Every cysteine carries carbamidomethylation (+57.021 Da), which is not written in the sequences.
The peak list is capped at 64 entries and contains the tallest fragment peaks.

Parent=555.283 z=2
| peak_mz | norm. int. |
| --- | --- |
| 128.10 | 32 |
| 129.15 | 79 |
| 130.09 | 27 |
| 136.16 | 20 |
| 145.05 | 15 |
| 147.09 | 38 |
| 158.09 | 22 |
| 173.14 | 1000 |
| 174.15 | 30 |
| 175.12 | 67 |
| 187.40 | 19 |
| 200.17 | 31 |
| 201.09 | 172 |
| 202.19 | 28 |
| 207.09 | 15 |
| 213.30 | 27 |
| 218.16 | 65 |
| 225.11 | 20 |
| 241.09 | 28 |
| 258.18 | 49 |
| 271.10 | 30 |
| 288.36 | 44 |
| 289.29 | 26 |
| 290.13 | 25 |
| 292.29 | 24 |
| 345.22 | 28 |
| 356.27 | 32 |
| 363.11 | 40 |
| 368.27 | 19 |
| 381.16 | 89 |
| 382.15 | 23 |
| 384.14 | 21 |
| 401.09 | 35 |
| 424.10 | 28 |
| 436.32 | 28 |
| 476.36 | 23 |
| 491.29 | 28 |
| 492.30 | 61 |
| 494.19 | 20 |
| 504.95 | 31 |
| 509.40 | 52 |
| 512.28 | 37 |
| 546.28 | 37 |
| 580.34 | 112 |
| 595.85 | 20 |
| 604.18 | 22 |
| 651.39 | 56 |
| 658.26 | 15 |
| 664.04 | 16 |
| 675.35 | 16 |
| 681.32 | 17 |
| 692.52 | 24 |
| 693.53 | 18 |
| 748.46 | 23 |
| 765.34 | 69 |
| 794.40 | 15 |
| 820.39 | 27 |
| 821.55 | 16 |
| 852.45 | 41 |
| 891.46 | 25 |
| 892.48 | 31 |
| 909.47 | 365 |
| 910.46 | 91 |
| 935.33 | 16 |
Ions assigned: [(147.09, "y1 +K"), (218.16, "y2 +A"), (381.16, "y3 +Y"), (509.40, "y4 +Q"), (580.34, "y5 +A"), (651.39, "y6 +A"), (765.34, "y7 +N"), (852.45, "y8 +S"), (909.47, "y9 +G"), (201.09, "b2 +SI"), (258.18, "b3 +G"), (345.22, "b4 +S"), (129.15, "y1-H2O"), (200.17, "y2-H2O"), (491.29, "y4-H2O"), (492.30, "y4-NH3"), (748.46, "y7-NH3"), (891.46, "y9-H2O"), (512.28, "b6-H2O"), (173.14, "a2"), (136.16, "immonium Y"), (382.15, "y3 isotope"), (910.46, "y9 isotope")]
First choice: SIGSNAAQYAK
Assignment confidence: 0.99
Elemental formula: C47H76N14O17 | Calculated mass: 1108.5513 Da | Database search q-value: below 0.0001 | Protein: Propanediol utilization: dehydratase, medium subunit (MSMEG_1548, A0QSP2) | Protein positions: 135-145

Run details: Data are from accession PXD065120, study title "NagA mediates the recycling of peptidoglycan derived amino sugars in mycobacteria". The specimen is from Mycolicibacterium smegmatis. Conditions of this sample: material: whole cells; medium: Middlebrook 7H9; time: mid-exponential phase (OD600 0.8); genotype: wild type. The protease here was trypsin. What were the spectra measured on? Orbitrap Fusion. Fragment masses are of low resolution, good to about 0.5 m/z.